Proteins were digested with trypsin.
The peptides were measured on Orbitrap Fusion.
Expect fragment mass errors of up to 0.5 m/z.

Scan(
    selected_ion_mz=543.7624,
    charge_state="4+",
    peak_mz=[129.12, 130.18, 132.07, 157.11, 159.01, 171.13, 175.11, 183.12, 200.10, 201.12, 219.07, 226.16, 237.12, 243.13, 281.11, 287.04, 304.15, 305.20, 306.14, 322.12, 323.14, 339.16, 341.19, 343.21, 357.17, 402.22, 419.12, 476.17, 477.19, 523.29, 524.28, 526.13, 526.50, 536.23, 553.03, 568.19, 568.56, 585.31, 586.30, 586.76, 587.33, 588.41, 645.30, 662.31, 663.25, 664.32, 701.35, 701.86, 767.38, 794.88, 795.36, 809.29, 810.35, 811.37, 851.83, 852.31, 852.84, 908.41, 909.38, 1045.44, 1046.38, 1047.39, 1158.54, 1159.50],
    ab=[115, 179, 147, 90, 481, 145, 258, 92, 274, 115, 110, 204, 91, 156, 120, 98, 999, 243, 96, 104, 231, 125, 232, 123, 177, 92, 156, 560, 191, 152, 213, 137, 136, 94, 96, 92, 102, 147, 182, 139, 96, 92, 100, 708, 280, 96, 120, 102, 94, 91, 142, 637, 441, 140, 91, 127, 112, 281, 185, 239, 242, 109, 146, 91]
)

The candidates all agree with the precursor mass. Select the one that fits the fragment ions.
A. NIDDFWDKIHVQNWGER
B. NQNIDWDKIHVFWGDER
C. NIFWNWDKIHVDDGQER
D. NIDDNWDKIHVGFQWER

B. Matched b and y fragment ions: 4 for A, 17 for B, 5 for C and 4 for D.

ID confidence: 0.99
Ions assigned:
157.11,y1-H2O
159.01,Imm-W
175.11,y1
243.13,b2
304.15,y2
339.16,b3-H2O
357.17,b3
419.12,y3
476.17,y4
477.19,y4 M+1
523.29,y8^2+
568.19,b5-NH3
645.30,y5-NH3
662.31,y5
663.25,y5 M+1
701.35,y11^2+
794.88,y12^2+
809.29,y6
851.83,y13^2+
908.41,y7
909.38,y7 M+1
1045.44,y8
1158.54,y9
1159.50,y9 M+1